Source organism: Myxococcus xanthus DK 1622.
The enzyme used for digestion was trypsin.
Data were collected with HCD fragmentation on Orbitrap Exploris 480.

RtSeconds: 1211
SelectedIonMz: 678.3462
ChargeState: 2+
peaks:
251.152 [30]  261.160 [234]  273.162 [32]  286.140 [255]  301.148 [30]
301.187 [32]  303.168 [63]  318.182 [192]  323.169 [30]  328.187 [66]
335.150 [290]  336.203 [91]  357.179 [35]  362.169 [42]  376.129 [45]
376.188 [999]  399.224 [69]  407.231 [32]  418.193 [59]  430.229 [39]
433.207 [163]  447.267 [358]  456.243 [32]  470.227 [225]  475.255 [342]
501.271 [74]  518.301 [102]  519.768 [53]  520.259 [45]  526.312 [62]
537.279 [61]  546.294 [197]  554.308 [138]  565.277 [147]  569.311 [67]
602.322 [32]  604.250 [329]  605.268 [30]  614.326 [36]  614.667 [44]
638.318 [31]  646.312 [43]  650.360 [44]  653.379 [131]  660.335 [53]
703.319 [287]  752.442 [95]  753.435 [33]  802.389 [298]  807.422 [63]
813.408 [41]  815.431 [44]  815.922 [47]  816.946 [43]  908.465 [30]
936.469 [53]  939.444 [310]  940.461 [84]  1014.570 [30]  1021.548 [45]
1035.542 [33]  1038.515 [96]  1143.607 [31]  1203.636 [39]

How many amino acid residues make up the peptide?
It has 12 residues.

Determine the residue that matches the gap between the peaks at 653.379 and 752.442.
The residue matching the gap of 99.063 is valine (V), residue mass 99.068.

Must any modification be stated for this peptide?
Yes, it has carbamidomethylation on C11.

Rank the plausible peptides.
{"AFVVHVVPGDC[+57.0215]R": "confident, 99%"}

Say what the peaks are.
604.250 y5, 939.444 y8, 802.389 y7, 335.150 y2, 703.319 y6, 470.227 y8 2+, 318.182 b3, 554.308 b5, 653.379 b6, 1038.515 y9, 752.442 b7, 336.203 VVH internal, 526.312 a5, 1021.548 b10

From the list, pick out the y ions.
y2, y5, y6, y7, y8 and y9.

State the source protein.
SCP2 domain-containing protein (MXAN_3475, Q1D6Q2), residues 48 to 59.